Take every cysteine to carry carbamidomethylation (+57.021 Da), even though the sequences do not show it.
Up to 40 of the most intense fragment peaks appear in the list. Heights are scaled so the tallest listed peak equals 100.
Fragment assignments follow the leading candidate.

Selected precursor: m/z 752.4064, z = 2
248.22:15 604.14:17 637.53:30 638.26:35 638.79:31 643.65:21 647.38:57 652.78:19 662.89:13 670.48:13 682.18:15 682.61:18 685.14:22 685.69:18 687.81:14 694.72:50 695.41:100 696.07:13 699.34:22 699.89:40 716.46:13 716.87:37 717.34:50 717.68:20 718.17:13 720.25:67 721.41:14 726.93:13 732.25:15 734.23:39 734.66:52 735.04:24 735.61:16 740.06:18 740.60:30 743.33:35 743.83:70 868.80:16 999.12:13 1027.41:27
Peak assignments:
743.83,precursor-H2O^2+
717.34,y6
699.34,y6-H2O
604.14,y5
248.22,y2
696.07,y13^2+
Assignment: ISTGAQNDLEKVTK
Conf.: 0.90
Modifications: none
Elemental formula: C63H110N18O24
Calculated monoisotopic mass: 1502.7940 Da
Precursor error: +2.8 ppm
Matched intensity: 16%
Cleavages seen: 4 of 13
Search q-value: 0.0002
Precursor neutral mass: 1502.798 Da
Residues whose order the peaks leave open: S2-D8, E10-V12, T13-K14

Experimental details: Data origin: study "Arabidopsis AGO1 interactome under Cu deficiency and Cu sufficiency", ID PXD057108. The sample analysed here came from Arabidopsis thaliana. Protein cleavage by trypsin. Instrument: Orbitrap Fusion, CID. Fragments were measured at unit resolution, so match them within 0.5 m/z.